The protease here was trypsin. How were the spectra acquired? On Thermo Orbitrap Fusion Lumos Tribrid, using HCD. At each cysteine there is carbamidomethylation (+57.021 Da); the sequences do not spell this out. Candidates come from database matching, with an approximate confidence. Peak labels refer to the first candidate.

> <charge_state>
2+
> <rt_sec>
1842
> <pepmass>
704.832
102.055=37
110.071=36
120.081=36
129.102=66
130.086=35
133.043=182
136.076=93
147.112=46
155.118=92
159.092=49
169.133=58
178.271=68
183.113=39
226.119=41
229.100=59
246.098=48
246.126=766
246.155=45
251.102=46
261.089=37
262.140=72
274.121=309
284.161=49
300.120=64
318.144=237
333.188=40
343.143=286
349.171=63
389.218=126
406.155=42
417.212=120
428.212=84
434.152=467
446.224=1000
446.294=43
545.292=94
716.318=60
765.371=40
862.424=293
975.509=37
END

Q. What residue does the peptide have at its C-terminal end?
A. K = lysine.

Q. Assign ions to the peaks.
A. y1 147.112; y2 262.140; y3 349.171; y4 446.224; y5 545.292; y7 765.371; y8 862.424; y9 975.509; b2 274.121; b3 434.152; y1-H2O 129.102; y1-NH3 130.086; y4-H2O 428.212; a1 133.043; a2 246.126; a3 406.155; internal VPS 284.161; internal PSD 300.120; internal PGY 318.144; internal PGYV 417.212; Imm-Y 136.076

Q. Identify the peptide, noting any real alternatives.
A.
  CLCLPGYVPSDK - 0.99

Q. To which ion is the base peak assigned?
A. You are looking at y4 at m/z 446.224, which corresponds to the last 4 residues (PSDK), charge 1+.

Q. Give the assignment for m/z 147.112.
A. That peak, m/z 147.112, is y1: the last residue (K), charge 1+.